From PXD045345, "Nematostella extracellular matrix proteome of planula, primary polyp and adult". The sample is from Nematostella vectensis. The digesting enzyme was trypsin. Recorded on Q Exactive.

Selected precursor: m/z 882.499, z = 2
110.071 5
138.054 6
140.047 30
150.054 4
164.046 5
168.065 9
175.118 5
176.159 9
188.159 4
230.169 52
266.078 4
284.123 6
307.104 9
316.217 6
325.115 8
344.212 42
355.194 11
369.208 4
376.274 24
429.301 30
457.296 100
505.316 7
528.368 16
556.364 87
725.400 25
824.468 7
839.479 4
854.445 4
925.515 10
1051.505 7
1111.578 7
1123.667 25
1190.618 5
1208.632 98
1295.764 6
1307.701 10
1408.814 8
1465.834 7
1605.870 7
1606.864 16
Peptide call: (tmt)-NLVPGETVYGEK(tmt) [0.99]
Modified residues: a TMT 6/10/11-plex tag on the N-terminus and a TMT 6/10/11-plex tag on K12; Molecular formula: C74[13C]8H132N16[15N]2O24; Monoisotopic mass: 1762.9871 Da; Intensity explained: 74%; Bonds covered: 9 of 11; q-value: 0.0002; Source protein: rRNA 2'-O-methyltransferase fibrillarin (NEMVEDRAFT_v1g186929, A7S8G2); Residues: 86-97; Observed mass: 1762.983 Da; Order not shown by the fragments: G5-E6, Y9-G10
Peaks accounted for:
  230.169 cleaved tag
  284.123 internal PGE
  316.217 a1
  344.212 b1
  376.274 y1
  429.301 a2
  457.296 b2
  505.316 y2
  528.368 a3
  556.364 b3
  725.400 y4
  824.468 y5
  839.479 b6
  925.515 y6
  1111.578 y8
  1190.618 y9-H2O
  1208.632 y9
  1307.701 y10